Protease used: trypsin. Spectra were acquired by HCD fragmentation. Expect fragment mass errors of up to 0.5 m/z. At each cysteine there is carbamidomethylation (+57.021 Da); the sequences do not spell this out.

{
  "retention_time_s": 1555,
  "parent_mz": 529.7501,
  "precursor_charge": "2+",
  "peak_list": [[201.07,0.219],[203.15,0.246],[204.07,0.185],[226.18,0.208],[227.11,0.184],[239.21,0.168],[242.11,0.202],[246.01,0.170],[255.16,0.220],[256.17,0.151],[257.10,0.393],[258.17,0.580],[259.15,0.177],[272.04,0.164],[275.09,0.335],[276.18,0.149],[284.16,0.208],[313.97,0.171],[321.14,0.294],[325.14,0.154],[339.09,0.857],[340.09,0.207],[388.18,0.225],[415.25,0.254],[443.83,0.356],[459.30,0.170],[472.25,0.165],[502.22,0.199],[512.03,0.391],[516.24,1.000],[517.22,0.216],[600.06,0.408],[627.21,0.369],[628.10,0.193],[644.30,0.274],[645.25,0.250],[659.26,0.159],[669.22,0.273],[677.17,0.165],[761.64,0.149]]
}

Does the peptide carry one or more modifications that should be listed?
Yes, the peptide is modified: cyclisation to pyroglutamate on the N-terminus.

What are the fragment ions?
516.24 y5 | 600.06 b6 | 257.10 y2-H2O | 275.09 y2 | 644.30 y6 | 388.18 y3 | 517.22 y5 isotope | 284.16 b3 | 459.30 y4

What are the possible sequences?
(-17.03)-QDGMQGAIQK (99%)

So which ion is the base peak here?
The identity of the m/z 516.24 peak is y5: the last 5 residues (GAIQK), charge 1+.